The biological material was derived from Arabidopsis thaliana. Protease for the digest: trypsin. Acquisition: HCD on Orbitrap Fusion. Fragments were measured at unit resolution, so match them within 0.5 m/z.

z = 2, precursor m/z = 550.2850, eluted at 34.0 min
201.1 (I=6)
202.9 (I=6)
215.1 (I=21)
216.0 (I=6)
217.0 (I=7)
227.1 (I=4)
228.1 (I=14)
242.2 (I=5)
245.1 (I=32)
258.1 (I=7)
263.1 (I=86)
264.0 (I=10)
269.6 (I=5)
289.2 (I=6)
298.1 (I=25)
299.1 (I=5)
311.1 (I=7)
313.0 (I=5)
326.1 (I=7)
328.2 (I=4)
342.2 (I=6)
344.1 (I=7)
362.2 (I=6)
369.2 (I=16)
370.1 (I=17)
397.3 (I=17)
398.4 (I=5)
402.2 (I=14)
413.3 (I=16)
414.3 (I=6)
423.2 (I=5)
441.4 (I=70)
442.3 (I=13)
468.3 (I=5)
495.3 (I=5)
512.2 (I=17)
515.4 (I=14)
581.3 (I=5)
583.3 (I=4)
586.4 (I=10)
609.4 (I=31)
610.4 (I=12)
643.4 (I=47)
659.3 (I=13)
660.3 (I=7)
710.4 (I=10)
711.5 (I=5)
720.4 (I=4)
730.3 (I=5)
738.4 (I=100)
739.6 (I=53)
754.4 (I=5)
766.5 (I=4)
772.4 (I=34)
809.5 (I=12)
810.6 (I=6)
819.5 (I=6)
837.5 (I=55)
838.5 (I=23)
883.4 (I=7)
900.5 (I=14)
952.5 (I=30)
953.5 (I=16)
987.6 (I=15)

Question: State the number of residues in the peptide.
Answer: Length: 11 residues.

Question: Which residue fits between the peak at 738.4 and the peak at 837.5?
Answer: It works out to 99.1, which fits valine (V) (residue mass 99.1).

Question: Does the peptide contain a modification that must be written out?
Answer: No, nothing to report.

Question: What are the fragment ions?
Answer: y2 (263.1) | y3 (362.2) | y6 (659.3) | y7 (730.3) | y9 (900.5) | b4 (370.1) | b5 (441.4) | b7 (609.4) | b8 (738.4) | b9 (837.5) | b10 (952.5) | y2-H2O (245.1) | y3-H2O (344.1) | b5-H2O (423.2) | b8-H2O (720.4) | b9-H2O (819.5) | a4 (342.2) | a5 (413.3) | a8 (710.4) | a9 (809.5) | b5 13C (442.3) | b7 13C (610.4) | y6 13C (660.3) | b8 13C (739.6) | b9 13C (838.5)

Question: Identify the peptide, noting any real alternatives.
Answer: KAGLAPAEVDE
Est. probability: 0.99

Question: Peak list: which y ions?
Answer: y2, y3, y6, y7 and y9.

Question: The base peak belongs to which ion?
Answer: m/z 738.4 is b8: the first 8 residues (KAGLAPAE), charge 1+.

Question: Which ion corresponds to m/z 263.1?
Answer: m/z 263.1, ion y2, the last 2 residues (DE), charge 1+.